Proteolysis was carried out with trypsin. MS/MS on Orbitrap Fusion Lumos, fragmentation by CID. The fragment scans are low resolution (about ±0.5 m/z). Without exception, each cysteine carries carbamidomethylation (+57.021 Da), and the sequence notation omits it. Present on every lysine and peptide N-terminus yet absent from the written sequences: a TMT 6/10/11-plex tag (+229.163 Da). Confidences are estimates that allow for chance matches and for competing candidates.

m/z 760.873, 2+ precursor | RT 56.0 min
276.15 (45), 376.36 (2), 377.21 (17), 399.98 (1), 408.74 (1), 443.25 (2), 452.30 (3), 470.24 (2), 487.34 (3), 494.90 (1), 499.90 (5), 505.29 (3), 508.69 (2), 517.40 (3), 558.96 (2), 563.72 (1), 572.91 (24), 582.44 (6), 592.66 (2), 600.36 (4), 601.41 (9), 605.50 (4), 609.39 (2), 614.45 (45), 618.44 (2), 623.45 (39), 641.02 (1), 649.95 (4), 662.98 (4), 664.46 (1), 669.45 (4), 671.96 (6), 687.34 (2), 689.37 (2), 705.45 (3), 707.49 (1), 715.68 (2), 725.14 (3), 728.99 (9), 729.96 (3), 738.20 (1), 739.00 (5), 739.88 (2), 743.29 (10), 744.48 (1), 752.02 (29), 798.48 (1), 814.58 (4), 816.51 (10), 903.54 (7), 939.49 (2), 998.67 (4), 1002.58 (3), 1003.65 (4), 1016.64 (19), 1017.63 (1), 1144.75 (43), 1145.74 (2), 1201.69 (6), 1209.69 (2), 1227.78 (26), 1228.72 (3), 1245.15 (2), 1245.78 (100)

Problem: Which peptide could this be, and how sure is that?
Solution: QSHSFSLQTPC, probability 99%

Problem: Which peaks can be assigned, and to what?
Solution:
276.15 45 y_2
376.36 2 ?
377.21 17 y_3
399.98 1 ?
408.74 1 ?
443.25 2 ?
452.30 3 b_6²⁺
470.24 2 ?
487.34 3 y_4-H2O
494.90 1 ?
499.90 5 ?
505.29 3 y_4
508.69 2 ?
517.40 3 ?
558.96 2 ?
563.72 1 ?
572.91 24 b_8²⁺
582.44 6 b_3
592.66 2 ?
600.36 4 y_5-H2O
601.41 9 y_5-NH3
605.50 4 ?
609.39 2 ?
614.45 45 b_9-H2O²⁺
618.44 2 ?
623.45 39 b_9²⁺
641.02 1 ?
649.95 4 ?
662.98 4 ?
664.46 1 ?
669.45 4 b_4
671.96 6 b_10²⁺
687.34 2 ?
689.37 2 ?
705.45 3 y_6
707.49 1 ?
715.68 2 ?
725.14 3 ?
728.99 9 ?
729.96 3 ?
738.20 1 ?
739.00 5 ?
739.88 2 ?
743.29 10 ?
744.48 1 ?
752.02 29 precursor-H2O²⁺
798.48 1 ?
814.58 4 ?
816.51 10 b_5
903.54 7 b_6
939.49 2 ?
998.67 4 b_7-H2O
1002.58 3 ?
1003.65 4 ?
1016.64 19 b_7
1017.63 1 b_7 isotope
1144.75 43 b_8
1145.74 2 ?
1201.69 6 ?
1209.69 2 ?
1227.78 26 b_9-H2O
1228.72 3 ?
1245.15 2 ?
1245.78 100 b_9

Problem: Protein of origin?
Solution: Histone-lysine N-methyltransferase SETD2 (SETD2, Q9BYW2), residues 584 to 594.